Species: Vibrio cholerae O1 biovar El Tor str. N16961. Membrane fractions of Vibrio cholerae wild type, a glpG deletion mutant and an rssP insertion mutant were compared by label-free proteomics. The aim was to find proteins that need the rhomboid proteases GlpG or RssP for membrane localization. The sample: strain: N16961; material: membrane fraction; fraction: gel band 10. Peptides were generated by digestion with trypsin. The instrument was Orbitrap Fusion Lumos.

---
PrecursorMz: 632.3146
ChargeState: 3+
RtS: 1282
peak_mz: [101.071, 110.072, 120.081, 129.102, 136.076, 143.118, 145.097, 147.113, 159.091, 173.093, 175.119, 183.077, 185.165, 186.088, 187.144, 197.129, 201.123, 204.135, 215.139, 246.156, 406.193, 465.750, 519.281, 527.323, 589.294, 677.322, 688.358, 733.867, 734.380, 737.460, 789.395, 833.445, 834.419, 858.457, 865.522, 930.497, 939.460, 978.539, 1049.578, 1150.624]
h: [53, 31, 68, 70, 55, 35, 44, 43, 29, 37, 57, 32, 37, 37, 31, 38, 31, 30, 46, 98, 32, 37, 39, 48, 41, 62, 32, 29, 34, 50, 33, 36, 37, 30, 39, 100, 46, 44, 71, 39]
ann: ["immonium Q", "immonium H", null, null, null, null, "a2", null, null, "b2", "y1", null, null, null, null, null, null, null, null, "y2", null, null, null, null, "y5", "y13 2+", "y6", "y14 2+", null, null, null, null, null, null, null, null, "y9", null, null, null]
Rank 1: TAQQIADDLGGHVLDDAR
Certainty: 90%
Mods: none; Protein match: Cell division protein ZipA (zipA, Q9KTD2); Position in protein: 249-266; Order not fixed by the main ion series: T1-A2, A6-L9, G10-H12, L14-D16